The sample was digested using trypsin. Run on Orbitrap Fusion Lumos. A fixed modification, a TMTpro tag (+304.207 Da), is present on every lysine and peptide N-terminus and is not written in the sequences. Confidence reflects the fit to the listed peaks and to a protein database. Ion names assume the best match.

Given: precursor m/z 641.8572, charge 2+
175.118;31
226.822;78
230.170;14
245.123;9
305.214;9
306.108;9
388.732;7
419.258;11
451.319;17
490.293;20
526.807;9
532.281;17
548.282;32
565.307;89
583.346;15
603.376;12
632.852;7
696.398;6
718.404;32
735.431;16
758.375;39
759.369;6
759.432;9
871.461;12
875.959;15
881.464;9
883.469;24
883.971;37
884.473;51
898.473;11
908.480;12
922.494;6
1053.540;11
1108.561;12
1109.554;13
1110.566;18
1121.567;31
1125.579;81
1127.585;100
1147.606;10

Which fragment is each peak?
175.12 -> y1+ +R; 565.31 -> y4+ +W[+3.9949]LS; 419.26 -> b1+ +N; 490.29 -> b2+ +A; 603.38 -> b3+ +I; 718.40 -> b4+ +D; 908.48 -> b5+ +W[+3.9949]; 245.12 -> y2-NH3+; 548.28 -> y4-NH3+; 632.85 -> p-H2O++; 305.21 -> intact tag

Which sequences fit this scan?
NAIDW[+3.9949]LSR (good)

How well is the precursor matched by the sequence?
The error is -0.3 ppm relative to the theoretical m/z of 641.8574.